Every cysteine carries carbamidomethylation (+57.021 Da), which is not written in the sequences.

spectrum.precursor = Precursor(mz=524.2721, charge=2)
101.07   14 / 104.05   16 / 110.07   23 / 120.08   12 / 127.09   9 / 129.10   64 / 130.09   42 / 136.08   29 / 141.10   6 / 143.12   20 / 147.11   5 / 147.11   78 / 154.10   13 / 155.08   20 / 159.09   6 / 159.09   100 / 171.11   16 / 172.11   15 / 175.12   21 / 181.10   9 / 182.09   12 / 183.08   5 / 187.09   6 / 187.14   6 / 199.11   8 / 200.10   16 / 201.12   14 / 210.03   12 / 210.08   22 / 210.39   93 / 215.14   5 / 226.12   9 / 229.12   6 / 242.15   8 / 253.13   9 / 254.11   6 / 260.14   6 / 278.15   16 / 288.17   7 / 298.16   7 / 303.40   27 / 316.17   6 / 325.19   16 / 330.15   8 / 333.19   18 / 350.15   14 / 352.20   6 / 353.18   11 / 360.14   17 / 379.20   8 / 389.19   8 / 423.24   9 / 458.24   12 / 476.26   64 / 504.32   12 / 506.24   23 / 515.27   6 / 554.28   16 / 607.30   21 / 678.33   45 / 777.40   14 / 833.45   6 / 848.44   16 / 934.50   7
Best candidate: QAAVAMPTMK
Conf.: 99%
Other contenders: none close
Formula: C44H78N12O13S2
Calculated monoisotopic mass: 1046.5253 Da
Intensity explained: 46%
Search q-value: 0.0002
Neutral mass: 1046.530 Da
Specificity: one end was not made by the enzyme
Assigned peaks: 101.07 = a1 | 104.05 = imm(M) | 129.10 = y1-H2O | 130.09 = y1-NH3 | 147.11 = y1 | 172.11 = a2 | 182.09 = b2-H2O | 183.08 = b2-NH3 | 200.10 = b2 | 242.15 = AAV internal | 253.13 = b3-H2O | 254.11 = b3-NH3 | 260.14 = y2-H2O | 278.15 = y2 | 330.15 = MPT internal | 352.20 = b4-H2O | 353.18 = b4-NH3 | 379.20 = y3 | 423.24 = b5-H2O | 458.24 = y4-H2O | 476.26 = y4 | 515.27 = precursor-H2O 2+ | 554.28 = b6-H2O | 607.30 = y5 | 678.33 = y6 | 777.40 = y7 | 848.44 = y8

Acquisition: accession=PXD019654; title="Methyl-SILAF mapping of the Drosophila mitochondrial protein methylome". Species sampled: Drosophila melanogaster. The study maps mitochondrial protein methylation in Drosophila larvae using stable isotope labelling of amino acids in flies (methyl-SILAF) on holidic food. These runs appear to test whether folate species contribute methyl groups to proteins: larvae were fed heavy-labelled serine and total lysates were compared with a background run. Larvae grown on holidic food with light or isotope-labelled serine; total larval proteins reduced, alkylated, trypsin-digested, desalted on C18; LC-MS/MS on Q Exactive HF. The protease used was trypsin. Peptide fragmentation: HCD.